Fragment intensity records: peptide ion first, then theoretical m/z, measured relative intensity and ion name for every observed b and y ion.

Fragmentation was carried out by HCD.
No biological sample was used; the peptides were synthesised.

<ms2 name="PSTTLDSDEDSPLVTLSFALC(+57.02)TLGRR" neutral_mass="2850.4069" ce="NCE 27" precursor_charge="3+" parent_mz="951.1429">
<mz>1377.684 1334.168 1283.645 1233.121 1176.579 1119.065 1075.549 1018.036 953.514 896.001 852.485 817.357 697.882 615.298 500.271 387.187 286.140 185.092 175.119</mz>
<relInt>22 16 31 52 100 84 51 37 40 67 20 10 8 46 27 28 18 19 24</relInt>
<label>"y25++" "y24++" "y23++" "y22++" "y21++" "y20++" "y19++" "y18++" "y17++" "y16++" "y15++" "b8" "y12++" "b6" "b5" "b4" "b3" "b2" "y1"</label>
</ms2>

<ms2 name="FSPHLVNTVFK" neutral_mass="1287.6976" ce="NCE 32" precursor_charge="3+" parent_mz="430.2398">
<mz>995.531 957.552 896.462 820.493 795.415 707.409 681.372 608.340 582.303 571.322 527.806 494.297 479.279 469.219 448.735 398.211 393.250 341.190 294.181 291.655 247.652 197.128 147.113</mz>
<relInt>1 11 2 35 2 32 2 18 5 5 25 9 100 13 1 1 11 1 79 3 1 1 42</relInt>
<label>"b9" "y8" "b8" "y7" "b7" "y6" "b6" "y5" "b5" "y10++" "y9++" "y4" "y8++" "b4" "b8++" "b7++" "y3" "b6++" "y2" "b5++" "y4++" "y3++" "y1"</label>
</ms2>

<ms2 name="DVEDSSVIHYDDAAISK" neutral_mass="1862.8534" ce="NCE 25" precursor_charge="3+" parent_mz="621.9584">
<mz>1231.632 1132.563 1019.479 882.420 874.921 825.386 760.865 719.357 703.352 659.836 616.320 604.330 566.785 546.204 510.243 489.303 459.172 418.266 347.229 344.145 234.145 215.103 147.113</mz>
<relInt>1 3 6 4 1 100 35 2 15 6 4 2 7 1 5 3 1 1 1 3 5 24 2</relInt>
<label>"y11" "y10" "y9" "y8" "y16++" "y15++" "y14++" "y7" "y13++" "y12++" "y11++" "y6" "y10++" "b5" "y9++" "y5" "b4" "y4" "y3" "b3" "y2" "b2" "y1"</label>
</ms2>

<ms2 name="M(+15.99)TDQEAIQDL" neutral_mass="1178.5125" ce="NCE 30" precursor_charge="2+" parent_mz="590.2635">
<mz>805.340 692.256 621.218 492.176 375.187 364.117 249.090 247.129 132.102</mz>
<relInt>21 100 43 20 26 8 12 94 98</relInt>
<label>"b7" "b6" "b5" "b4" "y3" "b3" "b2" "y2" "y1"</label>
</ms2>

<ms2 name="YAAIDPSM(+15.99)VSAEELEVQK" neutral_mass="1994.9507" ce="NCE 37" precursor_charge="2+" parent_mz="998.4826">
<mz>1462.709 1365.657 1278.625 1131.589 1032.521 964.444 945.489 874.452 745.409 731.858 616.366 534.256 503.282 419.229 374.240 306.145 275.171 235.108 147.113</mz>
<relInt>2 1 1 5 13 1 5 5 7 1 8 2 11 1 12 55 11 100 5</relInt>
<label>"y13" "y12" "y11" "y10" "y9" "b9" "y8" "y7" "y6" "y13++" "y5" "b5" "y4" "b4" "y3" "b3" "y2" "b2" "y1"</label>
</ms2>

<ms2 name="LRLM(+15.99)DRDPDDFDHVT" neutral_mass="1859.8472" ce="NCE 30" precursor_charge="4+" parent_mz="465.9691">
<mz>821.868 753.338 733.315 645.339 622.290 618.288 581.270 564.777 548.247 507.263 471.220 458.737 401.224 383.277 376.854 356.193 338.511 309.648 306.160 270.192 265.660 219.134 120.066 110.071</mz>
<relInt>2 11 11 4 82 16 7 61 3 22 42 100 5 6 3 13 3 10 22 8 2 3 25 31</relInt>
<label>"b13++" "b12++" "y6" "b5" "b10++" "y5" "b14+++" "b9++" "b13+++" "b8++" "y4" "b7++" "b6++" "b3" "b9+++" "y3" "b8+++" "y5++" "b7+++" "b2" "b4++" "y2" "y1" "Imm-H"</label>
</ms2>

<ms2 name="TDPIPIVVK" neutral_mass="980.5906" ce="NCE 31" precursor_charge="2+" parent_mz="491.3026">
<mz>880.550 765.523 668.471 555.386 458.334 427.219 383.265 345.250 314.135 278.197 246.181 217.082 147.113</mz>
<relInt>1 35 5 100 2 1 19 7 4 5 5 19 3</relInt>
<label>"y8" "y7" "y6" "y5" "y4" "b4" "y7++" "y3" "b3" "y5++" "y2" "b2" "y1"</label>
</ms2>

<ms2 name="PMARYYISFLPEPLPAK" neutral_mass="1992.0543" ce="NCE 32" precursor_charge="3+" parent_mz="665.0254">
<mz>1242.634 1129.550 1098.619 1011.587 982.482 895.449 882.988 864.519 847.469 782.365 751.435 734.868 670.347 654.382 621.821 619.302 565.279 525.340 491.744 456.239 448.228 432.763 428.287 391.686 376.221 315.203 229.101 218.150 147.113</mz>
<relInt>14 36 4 4 22 9 3 7 4 13 100 5 2 5 2 2 5 54 19 3 8 5 3 11 35 46 1 2 9</relInt>
<label>"b10" "b9" "y10" "y9" "b8" "b7" "y15++" "y8" "y14++" "b6" "y7" "b12++" "b11++" "y6" "b10++" "b5" "b9++" "y5" "b8++" "b4" "b7++" "y8++" "y4" "b6++" "y7++" "y3" "b2" "y2" "y1"</label>
</ms2>